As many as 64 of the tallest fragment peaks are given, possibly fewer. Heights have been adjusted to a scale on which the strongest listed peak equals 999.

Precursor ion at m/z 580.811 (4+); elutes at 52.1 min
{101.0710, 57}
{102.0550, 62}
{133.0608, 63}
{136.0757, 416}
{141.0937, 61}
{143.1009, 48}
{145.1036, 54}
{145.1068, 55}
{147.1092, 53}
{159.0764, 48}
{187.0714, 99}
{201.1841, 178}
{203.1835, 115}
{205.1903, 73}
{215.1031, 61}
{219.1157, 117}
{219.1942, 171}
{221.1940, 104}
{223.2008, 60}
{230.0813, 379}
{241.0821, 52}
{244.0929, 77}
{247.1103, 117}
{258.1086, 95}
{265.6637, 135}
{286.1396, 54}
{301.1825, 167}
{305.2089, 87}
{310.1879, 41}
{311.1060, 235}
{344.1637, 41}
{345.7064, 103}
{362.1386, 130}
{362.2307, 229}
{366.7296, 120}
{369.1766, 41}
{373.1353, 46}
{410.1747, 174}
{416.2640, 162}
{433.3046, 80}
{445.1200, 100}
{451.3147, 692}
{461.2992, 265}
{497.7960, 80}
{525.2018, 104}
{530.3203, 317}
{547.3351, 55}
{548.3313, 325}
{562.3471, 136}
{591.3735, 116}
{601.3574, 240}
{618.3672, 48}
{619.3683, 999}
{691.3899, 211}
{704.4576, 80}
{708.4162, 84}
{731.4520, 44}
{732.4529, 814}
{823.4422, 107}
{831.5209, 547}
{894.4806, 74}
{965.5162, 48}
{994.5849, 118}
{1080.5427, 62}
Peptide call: [iTRAQ8plex]-GVSAIVYM[Oxidation]VDAADQEK[iTRAQ8plex]
Confidence in the match: very strong
Calculated mass: 2319.2242 Da
Share of listed intensity explained: 75%
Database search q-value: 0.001
Protein: Similar to ADP-ribosylation factor-like 10B (Predicted) (Arl8a, A6ICE2)
Stretches of unproven order: M8-V9, Q14-E15
Fragment ions:
{101.0710, 57} = Q immonium
{102.0550, 62} = E immonium
{133.0608, 63} = ?
{136.0757, 416} = Y immonium
{141.0937, 61} = ?
{143.1009, 48} = ?
{145.1036, 54} = ?
{145.1068, 55} = ?
{147.1092, 53} = ?
{159.0764, 48} = int. SA
{187.0714, 99} = int. DA
{201.1841, 178} = ?
{203.1835, 115} = ?
{205.1903, 73} = ?
{215.1031, 61} = int. VD
{219.1157, 117} = int. M[Oxidation]V-CO
{219.1942, 171} = ?
{221.1940, 104} = ?
{223.2008, 60} = ?
{230.0813, 379} = ?
{241.0821, 52} = ?
{244.0929, 77} = int. DQ
{247.1103, 117} = int. M[Oxidation]V
{258.1086, 95} = int. QE
{265.6637, 135} = ?
{286.1396, 54} = int. VDA
{301.1825, 167} = ?
{305.2089, 87} = tag ion
{310.1879, 41} = ?
{311.1060, 235} = int. YM[Oxidation]
{344.1637, 41} = ?
{345.7064, 103} = y3-H2O 2+
{362.1386, 130} = int. M[Oxidation]VD
{362.2307, 229} = b1
{366.7296, 120} = ?
{369.1766, 41} = ?
{373.1353, 46} = int. DQE
{410.1747, 174} = int. VYM[Oxidation]
{416.2640, 162} = ?
{433.3046, 80} = a2
{445.1200, 100} = ?
{451.3147, 692} = y1
{461.2992, 265} = b2
{497.7960, 80} = ?
{525.2018, 104} = int. YM[Oxidation]VD
{530.3203, 317} = b3-H2O
{547.3351, 55} = ?
{548.3313, 325} = b3
{562.3471, 136} = y2-H2O
{591.3735, 116} = a4
{601.3574, 240} = b4-H2O
{618.3672, 48} = ?
{619.3683, 999} = b4
{691.3899, 211} = y3-NH3
{704.4576, 80} = a5
{708.4162, 84} = y3
{731.4520, 44} = ?
{732.4529, 814} = b5
{823.4422, 107} = y4
{831.5209, 547} = b6
{894.4806, 74} = y5
{965.5162, 48} = y6
{994.5849, 118} = b7
{1080.5427, 62} = y7

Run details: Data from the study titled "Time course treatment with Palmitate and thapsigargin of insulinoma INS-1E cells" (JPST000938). Organism of origin: Rattus rattus. The sample: material: INS-1E insulinoma cells; strain: INS-1E. The protease here was trypsin. Tandem mass spectra were obtained on LTQ Orbitrap Velos by means of HCD fragmentation.